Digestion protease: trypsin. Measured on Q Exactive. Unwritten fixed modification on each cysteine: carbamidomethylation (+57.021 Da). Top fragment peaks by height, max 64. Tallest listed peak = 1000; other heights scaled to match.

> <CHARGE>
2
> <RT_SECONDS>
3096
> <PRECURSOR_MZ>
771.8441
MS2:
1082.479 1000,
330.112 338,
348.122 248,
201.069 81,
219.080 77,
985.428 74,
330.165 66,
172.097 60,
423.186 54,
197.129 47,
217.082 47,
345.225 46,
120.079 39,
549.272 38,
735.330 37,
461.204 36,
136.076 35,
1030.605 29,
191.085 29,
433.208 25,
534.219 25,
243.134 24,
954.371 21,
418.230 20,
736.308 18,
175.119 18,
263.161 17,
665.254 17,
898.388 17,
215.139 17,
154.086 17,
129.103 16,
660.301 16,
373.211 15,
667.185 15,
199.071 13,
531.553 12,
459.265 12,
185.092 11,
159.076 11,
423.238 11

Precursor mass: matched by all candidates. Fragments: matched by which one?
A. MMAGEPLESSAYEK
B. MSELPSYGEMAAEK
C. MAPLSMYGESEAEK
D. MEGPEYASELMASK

B, sequence MSELPSYGEMAAEK.

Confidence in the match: high, 99%
Fragment annotation: y10 at 1082.479, b3-H2O at 330.112, b3 at 348.122, b2-H2O at 201.069, b2 at 219.080, y9 at 985.428, y3-NH3 at 330.165, internal SE at 217.082, y5 at 549.272, y7 at 735.330, b4 at 461.204, Y immonium at 136.076, a2 at 191.085, a4 at 433.208, internal PSYGE at 534.219, internal EL at 243.134, y4 at 418.230, internal PSYGEM at 665.254, y8 at 898.388, internal EL-CO at 215.139, y1-H2O at 129.103, y6-H2O at 660.301, internal SE-H2O at 199.071, internal PS at 185.092